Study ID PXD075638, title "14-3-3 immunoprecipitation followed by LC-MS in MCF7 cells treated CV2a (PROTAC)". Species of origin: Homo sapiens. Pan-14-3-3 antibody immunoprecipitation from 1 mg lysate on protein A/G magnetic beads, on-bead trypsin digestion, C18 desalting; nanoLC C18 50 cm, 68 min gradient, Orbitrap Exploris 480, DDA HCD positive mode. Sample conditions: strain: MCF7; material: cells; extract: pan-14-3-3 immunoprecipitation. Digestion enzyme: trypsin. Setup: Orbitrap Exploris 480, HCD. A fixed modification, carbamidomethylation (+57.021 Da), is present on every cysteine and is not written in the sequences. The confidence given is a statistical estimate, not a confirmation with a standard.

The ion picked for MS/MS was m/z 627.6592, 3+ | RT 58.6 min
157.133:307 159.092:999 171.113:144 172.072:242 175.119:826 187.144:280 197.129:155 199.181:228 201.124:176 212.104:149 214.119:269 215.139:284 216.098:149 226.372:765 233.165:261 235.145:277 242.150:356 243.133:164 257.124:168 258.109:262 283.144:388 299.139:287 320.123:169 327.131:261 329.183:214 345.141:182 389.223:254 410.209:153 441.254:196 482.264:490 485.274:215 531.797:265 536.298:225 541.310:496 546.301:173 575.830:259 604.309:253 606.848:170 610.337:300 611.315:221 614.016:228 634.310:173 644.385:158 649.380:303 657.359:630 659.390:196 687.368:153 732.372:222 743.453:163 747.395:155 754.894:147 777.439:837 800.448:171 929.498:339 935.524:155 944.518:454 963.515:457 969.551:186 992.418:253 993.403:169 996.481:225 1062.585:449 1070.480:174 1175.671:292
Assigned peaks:
536.298 b4
649.380 b5
777.439 b6
389.223 b6++
963.515 b7
482.264 b7++
1062.585 b8
531.797 b8++
1175.671 b9
257.124 y2-H2O
258.109 y2-NH3
345.141 y3-NH3
935.524 a7
159.092 Imm-W
Interpretation: RHEILQWVLQTDSQQ, 90%
Modified residues: none | Intensity explained: 29% | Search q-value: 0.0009 | Protein: Leucine-rich repeat-containing protein 59 (LRRC59, Q96AG4) | Location: 293-307 | Measured neutral mass: 1879.956 Da | Order taken from the database: R1-I4, Q10-Q15